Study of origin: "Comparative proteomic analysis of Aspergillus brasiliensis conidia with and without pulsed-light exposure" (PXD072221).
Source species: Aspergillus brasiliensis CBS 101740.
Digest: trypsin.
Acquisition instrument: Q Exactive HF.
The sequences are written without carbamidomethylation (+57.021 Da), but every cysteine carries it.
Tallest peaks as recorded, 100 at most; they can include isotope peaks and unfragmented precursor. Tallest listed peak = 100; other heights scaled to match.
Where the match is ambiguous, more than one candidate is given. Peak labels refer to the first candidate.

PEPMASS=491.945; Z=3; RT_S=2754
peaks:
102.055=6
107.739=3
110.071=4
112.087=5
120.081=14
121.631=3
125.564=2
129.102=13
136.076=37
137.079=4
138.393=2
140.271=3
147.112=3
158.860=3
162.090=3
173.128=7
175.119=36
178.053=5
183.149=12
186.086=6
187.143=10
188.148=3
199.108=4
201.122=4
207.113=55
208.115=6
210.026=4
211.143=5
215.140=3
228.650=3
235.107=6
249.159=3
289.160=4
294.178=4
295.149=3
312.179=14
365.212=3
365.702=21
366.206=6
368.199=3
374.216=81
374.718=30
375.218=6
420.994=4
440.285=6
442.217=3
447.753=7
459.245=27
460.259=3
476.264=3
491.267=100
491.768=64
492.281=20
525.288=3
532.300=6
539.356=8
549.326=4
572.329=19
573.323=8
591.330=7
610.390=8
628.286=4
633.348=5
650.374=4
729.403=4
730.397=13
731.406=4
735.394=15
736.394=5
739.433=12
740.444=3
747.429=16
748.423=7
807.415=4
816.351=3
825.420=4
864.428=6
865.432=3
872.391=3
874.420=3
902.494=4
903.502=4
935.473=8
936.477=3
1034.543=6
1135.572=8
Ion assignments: 175.119 (y(1)), 312.179 (y(2)), 459.245 (y(3)), 572.329 (y(4)), 735.394 (y(5)), 368.199 (y(5)++), 864.428 (y(6)), 935.473 (y(7)), 1034.543 (y(8)), 440.285 (b(4)), 539.356 (b(5)), 610.390 (b(6)), 739.433 (b(7)), 902.494 (b(8)), 295.149 (y(2)-NH3), 442.217 (y(3)-NH3), 102.055 (imm(E)), 110.071 (imm(H)), 112.087 (imm(R-NH3)), 120.081 (imm(F)), 136.076 (imm(Y)), 137.079 (imm(Y) 13C), 736.394 (y(5) 13C), 865.432 (y(6) 13C), 903.502 (b(8) 13C), 936.477 (y(7) 13C)
What it could be:
* KPITVAEYLFHR, probability 0.99
Modifications: none
Elemental formula: C70H108N18O17
Precursor neutral mass: 1472.813 Da